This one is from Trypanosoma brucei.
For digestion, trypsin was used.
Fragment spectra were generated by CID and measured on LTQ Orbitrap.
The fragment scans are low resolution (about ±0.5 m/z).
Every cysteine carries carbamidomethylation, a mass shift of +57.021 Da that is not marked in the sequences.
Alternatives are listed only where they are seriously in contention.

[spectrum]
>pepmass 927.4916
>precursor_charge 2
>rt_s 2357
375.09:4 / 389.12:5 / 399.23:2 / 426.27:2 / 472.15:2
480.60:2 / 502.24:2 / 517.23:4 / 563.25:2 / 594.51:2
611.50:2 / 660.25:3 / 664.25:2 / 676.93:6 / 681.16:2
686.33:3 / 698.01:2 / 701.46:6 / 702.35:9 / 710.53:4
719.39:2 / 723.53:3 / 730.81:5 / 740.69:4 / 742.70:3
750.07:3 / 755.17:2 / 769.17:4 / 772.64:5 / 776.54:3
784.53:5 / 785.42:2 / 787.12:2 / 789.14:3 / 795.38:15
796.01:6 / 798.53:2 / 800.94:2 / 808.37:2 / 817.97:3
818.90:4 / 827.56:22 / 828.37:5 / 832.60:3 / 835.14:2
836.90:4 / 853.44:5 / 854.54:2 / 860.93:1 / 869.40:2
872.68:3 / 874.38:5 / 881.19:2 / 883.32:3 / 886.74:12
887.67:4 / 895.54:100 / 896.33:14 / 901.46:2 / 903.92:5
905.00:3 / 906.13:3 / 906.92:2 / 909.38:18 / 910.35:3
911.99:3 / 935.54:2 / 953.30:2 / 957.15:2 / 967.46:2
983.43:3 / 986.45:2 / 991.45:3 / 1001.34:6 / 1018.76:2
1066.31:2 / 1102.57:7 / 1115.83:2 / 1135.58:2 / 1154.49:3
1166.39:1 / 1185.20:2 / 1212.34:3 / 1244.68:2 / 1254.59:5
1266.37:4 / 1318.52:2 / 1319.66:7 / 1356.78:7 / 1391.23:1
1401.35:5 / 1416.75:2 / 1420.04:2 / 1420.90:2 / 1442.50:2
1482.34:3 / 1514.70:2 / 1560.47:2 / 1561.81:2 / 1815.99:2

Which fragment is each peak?
389.12 = y_3, 517.23 = y_4, 701.46 = y_6, 772.64 = y_7, 886.74 = y_8, 827.56 = y_15(2+), 853.44 = b_8, 1244.68 = y_11-NH3, 1135.58 = b_11-H2O, 1319.66 = b_13-H2O, 1561.81 = b_15-NH3, 854.54 = b_8 13C, 887.67 = y_8 13C

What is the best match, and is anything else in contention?
TVSFTGM(ox)IDNAIAKLEK, probability 99%

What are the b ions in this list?
b8.

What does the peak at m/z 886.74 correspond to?
mz=886.74; ion=y_8; description=the last 8 residues (NAIAKLEK), charge 1+